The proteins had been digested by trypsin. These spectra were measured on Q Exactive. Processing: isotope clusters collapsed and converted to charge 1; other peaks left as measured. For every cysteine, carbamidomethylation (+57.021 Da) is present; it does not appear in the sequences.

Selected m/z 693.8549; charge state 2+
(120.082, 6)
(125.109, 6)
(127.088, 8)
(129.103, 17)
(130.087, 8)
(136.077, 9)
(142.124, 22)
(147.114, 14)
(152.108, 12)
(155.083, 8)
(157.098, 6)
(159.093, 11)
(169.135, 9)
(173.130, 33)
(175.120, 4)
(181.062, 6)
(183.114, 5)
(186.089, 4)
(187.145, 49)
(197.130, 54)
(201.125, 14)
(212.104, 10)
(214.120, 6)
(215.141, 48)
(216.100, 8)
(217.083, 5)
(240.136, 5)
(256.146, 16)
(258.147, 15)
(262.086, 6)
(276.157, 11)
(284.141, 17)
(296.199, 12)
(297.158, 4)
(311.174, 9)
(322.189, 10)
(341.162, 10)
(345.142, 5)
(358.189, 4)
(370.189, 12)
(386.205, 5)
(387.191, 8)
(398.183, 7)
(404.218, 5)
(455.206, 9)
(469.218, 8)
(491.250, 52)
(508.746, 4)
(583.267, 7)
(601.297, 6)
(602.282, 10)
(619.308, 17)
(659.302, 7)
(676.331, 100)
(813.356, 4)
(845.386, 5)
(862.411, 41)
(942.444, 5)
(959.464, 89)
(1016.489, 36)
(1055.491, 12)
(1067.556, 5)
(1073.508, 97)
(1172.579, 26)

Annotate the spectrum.
147.11 (y1), 276.16 (y2), 404.22 (y3), 491.25 (y4), 619.31 (y5), 676.33 (y6), 862.41 (y7), 959.46 (y8), 1016.49 (y9), 508.75 (y9^2+), 1073.51 (y10), 1172.58 (y11), 215.14 (b2), 129.10 (y1-18), 130.09 (y1-17), 258.15 (y2-18), 386.21 (y3-18), 387.19 (y3-17), 601.30 (y5-18), 602.28 (y5-17), 659.30 (y6-17), 845.39 (y7-17), 942.44 (y8-17), 1055.49 (y10-18), 197.13 (b2-18), 296.20 (b3-18), 187.15 (a2), 127.09 (internal-GP-28), 155.08 (internal-GP), 157.10 (internal-VG), 173.13 (internal-TV-28), 183.11 (internal-TV-18), 186.09 (internal-GQ), 201.13 (internal-TV), 212.10 (internal-GGP), 214.12 (internal-VGG), 216.10 (internal-QS), 256.15 (internal-PW-28), 284.14 (internal-PW), 311.17 (internal-VGGP), 341.16 (internal-GPW), 345.14 (internal-SQE), 398.18 (internal-GGPW), 159.09 (imm. W)

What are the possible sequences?
LTVGGPWGQSQEK (confidence 0.99)

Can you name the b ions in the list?
b2.